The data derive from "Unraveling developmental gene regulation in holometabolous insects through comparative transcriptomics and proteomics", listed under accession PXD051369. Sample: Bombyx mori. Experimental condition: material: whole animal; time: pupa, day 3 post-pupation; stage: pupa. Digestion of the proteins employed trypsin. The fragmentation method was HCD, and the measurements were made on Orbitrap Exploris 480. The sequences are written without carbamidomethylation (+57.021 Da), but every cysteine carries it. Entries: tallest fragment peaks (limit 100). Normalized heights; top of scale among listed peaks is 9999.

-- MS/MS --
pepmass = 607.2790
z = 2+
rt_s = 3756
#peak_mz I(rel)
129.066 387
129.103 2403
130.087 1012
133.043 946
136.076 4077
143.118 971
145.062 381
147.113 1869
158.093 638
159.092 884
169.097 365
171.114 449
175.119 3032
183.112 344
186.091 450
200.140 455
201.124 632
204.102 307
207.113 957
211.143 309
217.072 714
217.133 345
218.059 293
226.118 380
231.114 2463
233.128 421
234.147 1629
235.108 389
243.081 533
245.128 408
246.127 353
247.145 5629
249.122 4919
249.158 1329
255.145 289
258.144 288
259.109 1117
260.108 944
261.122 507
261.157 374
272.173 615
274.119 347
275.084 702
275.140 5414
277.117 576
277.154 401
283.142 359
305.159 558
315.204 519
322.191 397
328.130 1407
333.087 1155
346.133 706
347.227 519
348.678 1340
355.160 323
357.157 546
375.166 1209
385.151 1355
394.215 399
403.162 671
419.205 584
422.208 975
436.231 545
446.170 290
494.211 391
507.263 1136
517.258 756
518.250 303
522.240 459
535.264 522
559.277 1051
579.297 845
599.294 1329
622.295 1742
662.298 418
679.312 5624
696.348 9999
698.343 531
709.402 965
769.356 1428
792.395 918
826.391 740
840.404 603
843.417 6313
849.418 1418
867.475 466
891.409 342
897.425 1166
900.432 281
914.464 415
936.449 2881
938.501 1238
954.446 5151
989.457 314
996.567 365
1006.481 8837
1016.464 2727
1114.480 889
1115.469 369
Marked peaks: 133.043: imm(C(cam)) | 158.093: y1-NH3 | 159.092: imm(W) | 175.119: y1 | 245.128: y2-NH3 | 260.108: b2 | 517.258: y4-H2O | 535.264: y4 | 622.295: y5 | 769.356: y6 | 840.404: y7 | 897.425: y8 | 954.446: y9 | 1114.480: y10
Sequences that fit:
1. VCGGAFSWSSR - highly likely, 90%
Modified residues: only the fixed ones
Chemical formula: C52H76N16O16S
Precursor mass error: +7.3 ppm
Bonds covered: 8 of 10
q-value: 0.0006
Observed mass: 1212.543 Da
Residues whose order the peaks leave open: W8-S10